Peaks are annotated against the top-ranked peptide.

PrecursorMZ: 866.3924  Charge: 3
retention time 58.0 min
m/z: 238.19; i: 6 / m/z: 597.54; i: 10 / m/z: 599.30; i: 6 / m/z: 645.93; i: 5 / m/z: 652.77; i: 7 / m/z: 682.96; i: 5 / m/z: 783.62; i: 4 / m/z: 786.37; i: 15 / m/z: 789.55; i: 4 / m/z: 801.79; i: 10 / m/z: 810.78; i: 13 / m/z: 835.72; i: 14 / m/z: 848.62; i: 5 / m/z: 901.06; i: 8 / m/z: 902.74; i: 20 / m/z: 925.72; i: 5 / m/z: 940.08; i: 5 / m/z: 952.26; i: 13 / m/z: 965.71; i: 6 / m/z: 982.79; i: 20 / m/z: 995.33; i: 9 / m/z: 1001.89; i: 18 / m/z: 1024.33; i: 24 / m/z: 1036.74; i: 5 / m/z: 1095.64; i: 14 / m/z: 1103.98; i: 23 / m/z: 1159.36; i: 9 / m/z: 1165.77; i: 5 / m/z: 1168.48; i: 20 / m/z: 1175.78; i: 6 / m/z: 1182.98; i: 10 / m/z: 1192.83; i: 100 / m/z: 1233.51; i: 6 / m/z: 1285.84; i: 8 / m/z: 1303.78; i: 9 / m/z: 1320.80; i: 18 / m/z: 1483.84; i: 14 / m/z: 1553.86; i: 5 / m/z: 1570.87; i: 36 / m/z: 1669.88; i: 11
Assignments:
  682.96 y18+++
  786.37 y13++
  835.72 y14++
  901.06 y15++
  925.72 y7+
  995.33 y17++
  1095.64 y9+
  1103.98 y19++
  1159.36 y20-H2O++
  1168.48 y20++
  1175.78 y10-NH3+
  1192.83 y10+
  1233.51 y21++
  1303.78 y11-NH3+
  1320.80 y11+
  1483.84 y12+
  1553.86 y13-NH3+
  1570.87 y13+
  1669.88 y14+
Leading candidate: MMEC(+57.02)GSTMVSYQPLGDKVNFFR 99%
Molecular formula: C112H173N29O34S4
Theoretical neutral mass: 2596.1583 Da
Cleavages seen: 13 of 21
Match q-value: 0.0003
From protein: Glutamate decarboxylase 2 (GAD2, A0A6J0UD59)

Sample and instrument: Origin (species): Pogona vitticeps. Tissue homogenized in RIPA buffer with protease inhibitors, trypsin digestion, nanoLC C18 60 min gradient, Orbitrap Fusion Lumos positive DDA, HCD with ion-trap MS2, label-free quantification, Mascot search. Protease: trypsin. What were the spectra measured on? Orbitrap Fusion Lumos. Fragment m/z values are accurate only to about 0.5.